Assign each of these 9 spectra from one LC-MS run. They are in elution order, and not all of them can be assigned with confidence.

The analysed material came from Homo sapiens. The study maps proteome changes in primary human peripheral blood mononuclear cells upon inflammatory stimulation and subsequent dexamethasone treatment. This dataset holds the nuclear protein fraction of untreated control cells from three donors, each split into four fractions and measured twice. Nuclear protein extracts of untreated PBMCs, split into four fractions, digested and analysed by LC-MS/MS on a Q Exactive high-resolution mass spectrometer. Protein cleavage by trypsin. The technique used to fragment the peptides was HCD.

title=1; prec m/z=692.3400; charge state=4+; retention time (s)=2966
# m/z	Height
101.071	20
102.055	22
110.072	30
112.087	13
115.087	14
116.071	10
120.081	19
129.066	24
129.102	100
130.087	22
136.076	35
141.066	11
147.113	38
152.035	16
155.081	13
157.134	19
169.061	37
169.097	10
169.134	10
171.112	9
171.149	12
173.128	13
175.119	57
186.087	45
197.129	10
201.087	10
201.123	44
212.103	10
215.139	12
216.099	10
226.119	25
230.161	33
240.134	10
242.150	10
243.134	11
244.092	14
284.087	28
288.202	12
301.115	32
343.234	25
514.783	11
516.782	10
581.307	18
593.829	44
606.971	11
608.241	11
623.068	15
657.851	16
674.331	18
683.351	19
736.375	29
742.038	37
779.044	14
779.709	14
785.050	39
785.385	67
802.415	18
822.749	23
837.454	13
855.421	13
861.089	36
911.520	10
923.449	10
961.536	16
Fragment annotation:
101.071  imm Q
102.055  imm E
112.087  imm R-NH3
136.076  imm Y
169.061  b2-NH3
175.119  y1
186.087  b2
230.161  y3++
284.087  b3-NH3
301.115  b3
516.782  y9++
581.307  y10++
606.971  y16+++
674.331  y12++
742.038  y19+++
785.050  y20+++
785.385  y20+++ iso1
802.415  y7-NH3
822.749  y21+++
861.089  y22+++
Candidates: {"GQDIEYIEIRSDADENVSASDKRR": "90%"}
Share of listed intensity explained: 42%; Bonds covered: 10 of 23; Precursor neutral mass: 2765.331 Da

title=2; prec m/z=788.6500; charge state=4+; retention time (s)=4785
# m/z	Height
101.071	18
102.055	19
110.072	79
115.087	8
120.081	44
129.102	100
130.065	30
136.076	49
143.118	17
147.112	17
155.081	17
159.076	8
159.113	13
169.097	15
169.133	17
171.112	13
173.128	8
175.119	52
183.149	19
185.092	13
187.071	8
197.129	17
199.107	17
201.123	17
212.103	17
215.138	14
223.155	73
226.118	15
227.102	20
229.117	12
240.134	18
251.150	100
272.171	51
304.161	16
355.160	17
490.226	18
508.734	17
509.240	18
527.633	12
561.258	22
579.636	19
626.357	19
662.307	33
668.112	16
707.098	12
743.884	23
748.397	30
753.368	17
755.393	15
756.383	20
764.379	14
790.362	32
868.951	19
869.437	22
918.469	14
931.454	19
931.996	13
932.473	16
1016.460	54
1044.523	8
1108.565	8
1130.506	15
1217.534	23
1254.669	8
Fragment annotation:
101.071  imm Q
102.055  imm E
110.072  imm H
175.119  y1
223.155  a2
251.150  b2
304.161  y2
355.160  int PEQ
490.226  y4
508.734  y9++
509.240  y9++ iso1
561.258  y5
579.636  b15+++
662.307  y6
790.362  y7
868.951  b15++
1016.460  y9
1108.565  b20-NH3++
1130.506  y10
1217.534  y11
Candidates: {"HLPNLQTHKENPVLDVVSNPEQTAGEER": "90%"}
Share of listed intensity explained: 43%; Bonds covered: 11 of 27; Precursor neutral mass: 3150.571 Da

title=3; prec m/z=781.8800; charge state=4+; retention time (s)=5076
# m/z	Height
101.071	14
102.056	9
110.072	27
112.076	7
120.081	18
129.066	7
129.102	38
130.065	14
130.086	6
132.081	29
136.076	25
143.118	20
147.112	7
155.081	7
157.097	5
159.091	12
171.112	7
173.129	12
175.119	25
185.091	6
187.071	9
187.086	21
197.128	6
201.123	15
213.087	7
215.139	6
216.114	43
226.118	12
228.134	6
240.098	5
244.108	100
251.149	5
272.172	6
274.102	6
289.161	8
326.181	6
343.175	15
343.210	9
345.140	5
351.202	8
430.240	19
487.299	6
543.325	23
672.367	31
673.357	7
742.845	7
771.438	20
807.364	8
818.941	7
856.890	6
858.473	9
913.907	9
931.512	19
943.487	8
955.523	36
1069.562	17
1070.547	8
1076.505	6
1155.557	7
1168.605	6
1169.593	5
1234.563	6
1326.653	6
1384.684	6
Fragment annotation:
101.071  imm Q
102.056  imm E
110.072  imm H
143.118  int VA-CO
157.097  int PS-CO
159.091  imm W
171.112  int VA
173.129  int LS-CO
175.119  y1
185.091  int PS
187.071  int GE
201.123  int LS
216.114  a2
244.108  b2
272.172  y5++
274.102  int SGE
326.181  y3-NH3
343.175  b3
343.210  y3
345.140  int ASGE
430.240  y4
543.325  y5
672.367  y6
771.438  y7
858.473  y8
913.907  b18++
955.523  y9
1069.562  y10
1384.684  y13
Candidates: {"GWVASGEQASGDKLSEHSEVNPSVELSPAR via the M+1 peak": "90%"}
Share of listed intensity explained: 59%; Bonds covered: 13 of 29; Precursor neutral mass: 3123.491 Da (M+1 peak)

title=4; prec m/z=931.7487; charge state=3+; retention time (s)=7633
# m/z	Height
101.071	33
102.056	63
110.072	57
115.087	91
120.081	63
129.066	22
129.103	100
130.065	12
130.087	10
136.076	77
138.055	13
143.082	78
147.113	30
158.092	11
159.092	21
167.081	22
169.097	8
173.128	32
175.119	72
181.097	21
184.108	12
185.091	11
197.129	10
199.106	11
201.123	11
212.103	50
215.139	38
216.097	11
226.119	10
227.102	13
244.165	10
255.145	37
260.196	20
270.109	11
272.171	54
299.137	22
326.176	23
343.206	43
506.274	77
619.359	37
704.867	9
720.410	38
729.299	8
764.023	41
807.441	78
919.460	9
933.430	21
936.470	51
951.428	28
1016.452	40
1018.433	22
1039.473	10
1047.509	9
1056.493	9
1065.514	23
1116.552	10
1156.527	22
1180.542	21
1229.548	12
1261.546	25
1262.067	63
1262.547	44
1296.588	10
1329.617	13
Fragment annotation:
102.056  imm E
115.087  a2
120.081  imm F
136.076  imm Y
143.082  b2
158.092  y1-NH3
169.097  int AP
175.119  y1
184.108  int PN-CO
197.129  int TI-H2O
199.106  int EP-CO
212.103  int PN
215.139  int TI
227.102  int EP
255.145  y2-NH3
272.171  y2
299.137  int PNS
326.176  y3-NH3
343.206  y3
506.274  y4
619.359  y5
720.410  y6
807.441  y7
919.460  y8-NH3
936.470  y8
1047.509  y9-H2O
1065.514  y9
1180.542  y10
1261.546  b22++
Candidates: {"AAEPNSFARYDFEDDEESTIYAPR": "90%"}
Share of listed intensity explained: 58%; Bonds covered: 11 of 23; Precursor neutral mass: 2792.224 Da

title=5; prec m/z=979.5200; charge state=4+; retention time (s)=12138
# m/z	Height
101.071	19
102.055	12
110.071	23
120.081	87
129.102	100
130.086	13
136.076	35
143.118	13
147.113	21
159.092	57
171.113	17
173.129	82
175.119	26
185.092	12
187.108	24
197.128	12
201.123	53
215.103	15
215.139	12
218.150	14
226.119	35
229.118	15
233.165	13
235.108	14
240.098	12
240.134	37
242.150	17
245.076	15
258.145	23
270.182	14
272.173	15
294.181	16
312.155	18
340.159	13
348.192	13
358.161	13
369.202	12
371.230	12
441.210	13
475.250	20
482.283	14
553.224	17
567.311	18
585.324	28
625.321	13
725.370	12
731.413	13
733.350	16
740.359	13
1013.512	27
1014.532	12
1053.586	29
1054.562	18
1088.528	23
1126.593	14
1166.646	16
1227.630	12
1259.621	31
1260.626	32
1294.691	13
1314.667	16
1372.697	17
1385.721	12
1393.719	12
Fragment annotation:
101.071  imm Q
102.055  imm E
110.071  imm H
120.081  imm F
129.102  y1-H2O
130.086  y1-NH3
147.113  y1
173.129  a2
201.123  b2
240.134  int AAP
294.181  y2
340.159  int PQN
348.192  b3
371.230  int VLAS
441.210  int PQNT
1013.512  y9
1126.593  y10
1227.630  b12
1314.667  y12
1385.721  b14
Candidates: {"SLFSPQNTLAAPTGHPPTSGVEKVLASTISTTSTIEFK": "60%"}
Precursor neutral mass: 3914.051 Da

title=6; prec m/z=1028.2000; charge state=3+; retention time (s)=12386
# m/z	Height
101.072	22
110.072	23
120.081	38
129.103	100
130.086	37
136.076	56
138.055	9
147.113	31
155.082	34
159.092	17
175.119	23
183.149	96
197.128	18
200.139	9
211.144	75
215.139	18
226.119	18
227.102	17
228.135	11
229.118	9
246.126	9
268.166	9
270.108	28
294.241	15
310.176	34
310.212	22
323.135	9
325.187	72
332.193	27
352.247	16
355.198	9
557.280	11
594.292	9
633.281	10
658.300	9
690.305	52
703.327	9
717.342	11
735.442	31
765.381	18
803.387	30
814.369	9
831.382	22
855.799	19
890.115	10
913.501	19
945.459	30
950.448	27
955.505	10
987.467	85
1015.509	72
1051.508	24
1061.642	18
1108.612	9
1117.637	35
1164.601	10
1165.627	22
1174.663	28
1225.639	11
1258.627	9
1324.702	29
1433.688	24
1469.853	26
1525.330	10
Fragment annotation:
101.072  imm Q
120.081  imm F
129.103  y1-H2O
130.086  y1-NH3
147.113  y1
228.135  int LGG
270.108  int PGD
310.212  int PIV
325.187  int PLN
332.193  y3
633.281  y6
690.305  y7
703.327  b7
717.342  y14++
803.387  y8
814.369  b8-NH3
831.382  b8
950.448  y9
1015.509  b10
1051.508  y10
1164.601  y11
1225.639  b12
1324.702  b13
1433.688  y14
Candidates: {"KGTAETDQLAPIVPLNPGDLTFLGGEDGQK via the M+1 peak": "90%"}
Share of listed intensity explained: 44%; Bonds covered: 14 of 29; Precursor neutral mass: 3081.578 Da (M+1 peak)

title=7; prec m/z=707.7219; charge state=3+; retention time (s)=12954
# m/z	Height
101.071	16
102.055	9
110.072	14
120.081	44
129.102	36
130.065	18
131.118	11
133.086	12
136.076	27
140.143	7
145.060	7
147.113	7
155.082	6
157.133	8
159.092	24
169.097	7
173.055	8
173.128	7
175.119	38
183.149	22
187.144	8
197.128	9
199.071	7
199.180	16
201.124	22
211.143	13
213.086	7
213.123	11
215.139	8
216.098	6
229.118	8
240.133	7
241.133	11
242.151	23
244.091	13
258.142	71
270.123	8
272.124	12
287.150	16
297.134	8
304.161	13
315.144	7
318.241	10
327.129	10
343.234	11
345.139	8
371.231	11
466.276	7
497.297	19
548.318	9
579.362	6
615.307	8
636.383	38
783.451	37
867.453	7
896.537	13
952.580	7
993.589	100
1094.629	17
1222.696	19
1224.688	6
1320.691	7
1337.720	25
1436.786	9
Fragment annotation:
101.071  imm Q
120.081  imm F
136.076  imm Y
145.060  b2
159.092  imm W
173.055  int DG
175.119  y1
183.149  int PL-CO
211.143  int PL
240.133  b3-H2O
242.151  int IQ
244.091  int DGA
258.142  b3
272.124  int VDG
287.150  int QW-CO
315.144  int QW
343.234  a4
345.139  int DGAT
371.231  b4
466.276  y3
497.297  y8++
579.362  y4
636.383  y5
783.451  y6
867.453  y15-NH3++
896.537  y7
993.589  y8
1094.629  y9
1222.696  y11
1320.691  b13-H2O
1337.720  y12
1436.786  y13
Candidates: {"SGLIQWVDGATPLFGLYKR": "99%"}
Share of listed intensity explained: 67%; Bonds covered: 14 of 18; Precursor neutral mass: 2120.144 Da

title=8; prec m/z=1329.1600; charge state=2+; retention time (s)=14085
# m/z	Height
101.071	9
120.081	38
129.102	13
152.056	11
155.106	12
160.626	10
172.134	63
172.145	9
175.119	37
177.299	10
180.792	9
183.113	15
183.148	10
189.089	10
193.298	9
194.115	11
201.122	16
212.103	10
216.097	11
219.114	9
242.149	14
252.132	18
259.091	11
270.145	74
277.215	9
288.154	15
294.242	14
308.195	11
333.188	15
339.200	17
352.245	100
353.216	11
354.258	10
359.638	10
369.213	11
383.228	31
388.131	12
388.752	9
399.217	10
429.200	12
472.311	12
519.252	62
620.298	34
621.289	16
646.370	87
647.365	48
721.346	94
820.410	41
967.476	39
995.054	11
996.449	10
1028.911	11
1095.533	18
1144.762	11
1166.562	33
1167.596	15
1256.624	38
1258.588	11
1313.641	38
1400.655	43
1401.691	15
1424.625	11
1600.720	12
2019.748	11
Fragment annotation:
101.071  imm Q
120.081  imm F
175.119  y1
183.113  b2-H2O
201.122  b2
216.097  int QS
259.091  int EE
270.145  b3-H2O
288.154  b3
333.188  y3
383.228  b4-H2O
388.131  int EEE
519.252  y5
620.298  y6
721.346  y7
820.410  y8
967.476  y9
1095.533  y10
1166.562  y11
1256.624  b12
1313.641  y12
1400.655  y13
Candidates: {"LSSIVGLEEEAQSFAQFVTTGESAR via the M+1 peak": "90%"}
Share of listed intensity explained: 50%; Bonds covered: 13 of 24; Precursor neutral mass: 2656.305 Da (M+1 peak)

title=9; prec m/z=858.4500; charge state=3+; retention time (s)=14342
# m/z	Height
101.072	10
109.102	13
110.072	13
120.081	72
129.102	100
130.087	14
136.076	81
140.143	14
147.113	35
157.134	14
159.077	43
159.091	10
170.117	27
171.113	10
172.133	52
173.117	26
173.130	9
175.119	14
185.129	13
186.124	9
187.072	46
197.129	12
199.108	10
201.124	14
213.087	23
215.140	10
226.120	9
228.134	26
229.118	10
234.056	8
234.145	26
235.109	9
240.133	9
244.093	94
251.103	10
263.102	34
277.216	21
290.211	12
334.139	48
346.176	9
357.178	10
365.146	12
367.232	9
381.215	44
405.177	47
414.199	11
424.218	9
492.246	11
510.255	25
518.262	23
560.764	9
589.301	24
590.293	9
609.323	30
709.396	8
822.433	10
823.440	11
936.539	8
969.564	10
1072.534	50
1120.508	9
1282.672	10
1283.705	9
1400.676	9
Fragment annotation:
120.081  imm F
129.102  y1-H2O
130.087  y1-NH3
136.076  imm Y
147.113  y1
157.134  int LA-CO
159.077  a2
171.113  int GL
173.130  int SL-CO
185.129  int LA
187.072  b2
201.124  int SL
228.134  int LN
229.118  int VE
234.145  y2
235.109  int FS
244.093  b3
251.103  int YS
357.178  b4
365.146  int SYN
381.215  y3
414.199  b5
492.246  y4-H2O
510.255  y4
609.323  y5
822.433  y7
823.440  y7 iso1
1072.534  y9
Candidates: {"DAGLGVYSLALLNNVSYNVVEFSK via the M+1 peak": "85%"}
Share of listed intensity explained: 59%; Bonds covered: 11 of 23; Precursor neutral mass: 2572.328 Da (M+1 peak)